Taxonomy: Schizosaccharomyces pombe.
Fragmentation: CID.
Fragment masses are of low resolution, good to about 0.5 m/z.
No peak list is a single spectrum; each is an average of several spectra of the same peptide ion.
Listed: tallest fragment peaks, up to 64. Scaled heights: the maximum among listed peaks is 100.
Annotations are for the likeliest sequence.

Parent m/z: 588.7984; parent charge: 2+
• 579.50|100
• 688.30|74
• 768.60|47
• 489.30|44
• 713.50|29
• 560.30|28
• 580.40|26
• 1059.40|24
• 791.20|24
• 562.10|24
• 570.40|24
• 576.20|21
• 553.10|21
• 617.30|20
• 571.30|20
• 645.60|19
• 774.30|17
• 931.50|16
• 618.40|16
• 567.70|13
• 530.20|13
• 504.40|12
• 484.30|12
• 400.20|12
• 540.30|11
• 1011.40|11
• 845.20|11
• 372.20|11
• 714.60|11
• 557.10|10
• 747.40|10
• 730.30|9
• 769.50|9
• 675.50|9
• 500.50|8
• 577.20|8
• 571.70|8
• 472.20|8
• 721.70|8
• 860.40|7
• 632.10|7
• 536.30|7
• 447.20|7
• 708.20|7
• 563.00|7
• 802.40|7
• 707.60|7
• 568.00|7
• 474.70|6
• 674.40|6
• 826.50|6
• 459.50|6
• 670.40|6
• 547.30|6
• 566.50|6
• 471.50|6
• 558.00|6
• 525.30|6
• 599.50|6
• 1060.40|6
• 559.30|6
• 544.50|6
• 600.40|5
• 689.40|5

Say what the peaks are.
489.30	y4
617.30	y5
730.30	y6
845.20	y7
447.20	b4
560.30	b5
688.30	b6
802.40	b7
931.50	b8
1059.40	b9
472.20	y4-NH3
670.40	b6-H2O
579.50	precursor-H2O++
689.40	b6 isotope
1060.40	b9 isotope

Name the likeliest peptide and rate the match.
LFADLQNEQV
How sure: near certain
Next best: none

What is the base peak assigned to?
Identity of m/z 579.50: precursor-H2O++ - the whole peptide after loss of water.

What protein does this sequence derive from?
Probable cation-transporting ATPase C1672.11c (SPCC1672.11c, O74431), residues 1306 to 1315.

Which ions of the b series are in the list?
b4, b5, b6, b7, b8 and b9.